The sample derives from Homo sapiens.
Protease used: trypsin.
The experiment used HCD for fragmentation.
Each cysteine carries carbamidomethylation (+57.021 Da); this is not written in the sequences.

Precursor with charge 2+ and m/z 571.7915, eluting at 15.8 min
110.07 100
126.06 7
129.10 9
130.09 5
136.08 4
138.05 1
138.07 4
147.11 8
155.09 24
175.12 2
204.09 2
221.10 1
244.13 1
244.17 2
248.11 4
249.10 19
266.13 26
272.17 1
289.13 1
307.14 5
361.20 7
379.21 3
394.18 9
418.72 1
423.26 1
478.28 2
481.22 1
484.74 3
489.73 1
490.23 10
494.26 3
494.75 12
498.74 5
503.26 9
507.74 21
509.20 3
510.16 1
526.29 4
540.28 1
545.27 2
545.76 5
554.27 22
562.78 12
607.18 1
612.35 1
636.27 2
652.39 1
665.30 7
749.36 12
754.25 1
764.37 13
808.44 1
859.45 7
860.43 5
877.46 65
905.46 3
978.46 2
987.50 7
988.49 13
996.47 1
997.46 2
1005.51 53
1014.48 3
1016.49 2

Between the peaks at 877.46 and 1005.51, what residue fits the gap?
It works out to 128.05, which fits glutamine (Q) (residue mass 128.06).

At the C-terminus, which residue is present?
Residue: lysine (K).

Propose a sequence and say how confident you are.
HQLVRDSCK
Probability: 99%

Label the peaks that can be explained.
110.07 imm(H) | 877.46 y7 | 1005.51 y8 | 266.13 b2 | 249.10 b2-NH3 | 988.49 y8-NH3 | 764.37 y6 | 494.75 y8-NH3++ | 562.78 precursor-H2O++ | 490.23 b8-NH3++ | 394.18 y3 | 503.26 y8++ | 129.10 y1-H2O | 147.11 y1 | 987.50 y8-H2O | 665.30 y5 | 859.45 y7-H2O | 361.20 b3-H2O | 860.43 y7-NH3 | 130.09 y1-NH3 | 498.74 b8++ | 307.14 y2 | 248.11 b2-H2O | 494.26 y8-H2O++ | 509.20 y4 | 379.21 b3 | 478.28 b4 | 978.46 b8-H2O | 418.72 b7++ | 996.47 b8 | 289.13 y2-H2O | 489.73 b8-H2O++

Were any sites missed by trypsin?
The missed-cleavage count is 1, with no cut after R5.

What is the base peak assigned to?
The signal at m/z 110.07 corresponds to imm(H), namely the immonium ion of histidine.

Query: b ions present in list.
b2, b3, b4, b7 and b8.

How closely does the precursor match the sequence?
Compared with the calculated m/z (571.7904), the error amounts to +1.9 ppm.